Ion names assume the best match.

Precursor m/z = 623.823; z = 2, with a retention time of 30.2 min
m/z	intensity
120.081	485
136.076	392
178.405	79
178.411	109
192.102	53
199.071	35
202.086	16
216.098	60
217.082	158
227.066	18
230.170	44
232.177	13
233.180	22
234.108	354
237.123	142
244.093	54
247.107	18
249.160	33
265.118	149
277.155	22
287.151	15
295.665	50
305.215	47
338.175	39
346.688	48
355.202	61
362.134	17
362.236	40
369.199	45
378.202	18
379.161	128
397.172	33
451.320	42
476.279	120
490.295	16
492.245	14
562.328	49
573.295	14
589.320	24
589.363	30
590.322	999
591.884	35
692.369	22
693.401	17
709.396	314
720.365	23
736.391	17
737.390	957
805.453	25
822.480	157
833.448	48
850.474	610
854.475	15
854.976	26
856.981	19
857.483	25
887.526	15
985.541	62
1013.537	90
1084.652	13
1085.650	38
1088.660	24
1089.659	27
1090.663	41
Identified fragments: 120.08 -> imm. F | 136.08 -> imm. Y | 216.10 -> y2-H2O | 217.08 -> y2-NH3 | 234.11 -> y2 | 237.12 -> internal YT-CO | 247.11 -> internal YT-H2O | 249.16 -> internal LY-CO | 265.12 -> internal YT | 277.16 -> internal LY | 305.22 -> whole tag | 362.24 -> b1 | 378.20 -> internal LYT | 379.16 -> y3-H2O | 397.17 -> y3 | 476.28 -> b2 | 492.25 -> y4-H2O | 562.33 -> a3 | 573.30 -> b3-NH3 | 590.32 -> b3 | 709.40 -> a4 | 720.37 -> b4-NH3 | 737.39 -> b4 | 822.48 -> a5 | 833.45 -> b5-NH3 | 850.47 -> b5 | 985.54 -> a6 | 1013.54 -> b6
Peptide: [TMTpro]-GNNFLYTN (confident)
Molecular formula: C50[13C]7H84N12[15N]2O17
Matched intensity: 82%
Bonds covered: 6 of 7
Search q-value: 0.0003
Protein match: WD repeat-containing protein 1 (WDR1, O75083)
Measured neutral mass: 1245.631 Da
Peptide ends: one end was not made by the enzyme
Stretches of unproven order: T7-N8

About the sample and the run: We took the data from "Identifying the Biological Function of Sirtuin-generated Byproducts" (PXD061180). The biological source of the sample is Homo sapiens. Protease used: trypsin. Instrument: Orbitrap Fusion Lumos (fragmentation by HCD).